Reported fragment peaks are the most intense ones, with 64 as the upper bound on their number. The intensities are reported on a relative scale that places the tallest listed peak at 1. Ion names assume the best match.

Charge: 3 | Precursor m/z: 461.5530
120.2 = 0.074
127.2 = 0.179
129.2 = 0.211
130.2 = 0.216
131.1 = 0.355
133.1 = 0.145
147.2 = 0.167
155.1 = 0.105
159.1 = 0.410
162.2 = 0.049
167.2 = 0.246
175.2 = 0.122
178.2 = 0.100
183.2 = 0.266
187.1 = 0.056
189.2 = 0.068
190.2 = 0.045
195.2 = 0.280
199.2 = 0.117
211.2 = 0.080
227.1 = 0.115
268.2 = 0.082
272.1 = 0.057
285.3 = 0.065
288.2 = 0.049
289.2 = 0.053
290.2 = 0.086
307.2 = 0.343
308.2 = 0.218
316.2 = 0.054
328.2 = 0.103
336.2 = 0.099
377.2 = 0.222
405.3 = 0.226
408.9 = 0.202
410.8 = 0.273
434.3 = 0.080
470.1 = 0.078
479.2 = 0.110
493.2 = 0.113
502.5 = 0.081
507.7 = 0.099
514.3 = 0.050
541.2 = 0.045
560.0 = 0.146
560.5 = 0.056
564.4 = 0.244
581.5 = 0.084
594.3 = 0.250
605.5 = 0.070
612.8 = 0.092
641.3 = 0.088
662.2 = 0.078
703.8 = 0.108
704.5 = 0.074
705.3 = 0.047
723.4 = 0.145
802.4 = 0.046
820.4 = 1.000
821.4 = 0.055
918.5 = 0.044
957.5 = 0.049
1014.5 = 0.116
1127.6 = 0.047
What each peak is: 147.2 y1 +K, 307.2 y2 +C[Carbamidomethyl], 493.2 y3 +W, 594.3 y4 +T, 723.4 y5 +E, 820.4 y6 +P, 410.8 y6^2, 957.5 y7 +H, 479.2 y7^2, 1014.5 y8 +G, 507.7 y8^2, 1127.6 y9 +L, 564.4 y9^2, 612.8 y10^2 +P, 641.3 y11^2 +G, 129.2 y1-H2O, 130.2 y1-NH3, 289.2 y2-H2O, 290.2 y2-NH3, 802.4 y6-H2O, 131.1 a2, 821.4 y6 isotope
Interpretation: TGPLGHPETWC[Carbamidomethyl]K
P(correct): 0.99
Mods: carbamidomethylation on C11
Precursor mass error: -5.6 ppm
Backbone bonds with an ion: 11 of 11
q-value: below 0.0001
Order taken from the database: none

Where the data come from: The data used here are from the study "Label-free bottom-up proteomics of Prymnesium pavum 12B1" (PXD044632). The origin of the sample is Prymnesium parvum. Sample details: strain: 12B1; material: lyophilized cell pellet; extract: tryptic peptides (urea/SDS lysate). The enzyme used for digestion was trypsin. The mass spectrometer used was Orbitrap Fusion, with HCD as the fragmentation method. MS2 resolution: low (0.5 m/z tolerance).